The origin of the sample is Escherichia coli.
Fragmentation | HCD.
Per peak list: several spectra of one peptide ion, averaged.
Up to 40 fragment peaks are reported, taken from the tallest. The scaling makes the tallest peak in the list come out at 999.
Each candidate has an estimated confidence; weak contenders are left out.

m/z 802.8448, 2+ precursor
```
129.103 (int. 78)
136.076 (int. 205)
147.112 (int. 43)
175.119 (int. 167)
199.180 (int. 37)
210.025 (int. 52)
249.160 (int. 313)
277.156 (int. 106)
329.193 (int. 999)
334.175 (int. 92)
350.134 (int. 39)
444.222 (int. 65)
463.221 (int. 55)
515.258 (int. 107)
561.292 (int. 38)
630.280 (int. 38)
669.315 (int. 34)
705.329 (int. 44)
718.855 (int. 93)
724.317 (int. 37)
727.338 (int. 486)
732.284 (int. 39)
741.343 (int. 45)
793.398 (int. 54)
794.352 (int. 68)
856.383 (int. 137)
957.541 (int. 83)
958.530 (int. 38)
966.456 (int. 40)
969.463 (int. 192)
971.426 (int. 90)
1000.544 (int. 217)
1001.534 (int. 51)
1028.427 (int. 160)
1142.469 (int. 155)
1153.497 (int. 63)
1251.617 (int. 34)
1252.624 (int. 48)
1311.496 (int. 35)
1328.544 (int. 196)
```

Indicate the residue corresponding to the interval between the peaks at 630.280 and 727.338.
Peak-to-peak difference 97.058; matches proline (P), residue mass 97.053.

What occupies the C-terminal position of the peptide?
Arginine, R.

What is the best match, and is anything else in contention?
LYGENGDEPDADPGR
Estimated probability: 0.99

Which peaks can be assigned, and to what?
* 175.119 = y1+
* 329.193 = y3+
* 444.222 = y4+
* 515.258 = y5+
* 630.280 = y6+
* 727.338 = y7+
* 856.383 = y8+
* 1028.427 = y10+
* 1142.469 = y11+
* 1328.544 = y13+
* 277.156 = b2+
* 334.175 = b3+
* 463.221 = b4+
* 1311.496 = y13-NH3+
* 732.284 = b7-NH3+
* 249.160 = a2+
* 350.134 = int(YGE)
* 136.076 = immonium Y

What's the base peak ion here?
m/z 329.193 is labelled y3+, which refers to the last 3 residues (PGR), charge 1+.

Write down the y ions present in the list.
y1, y3, y4, y5, y6, y7, y8, y10, y11 and y13.

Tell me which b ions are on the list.
b2, b3 and b4.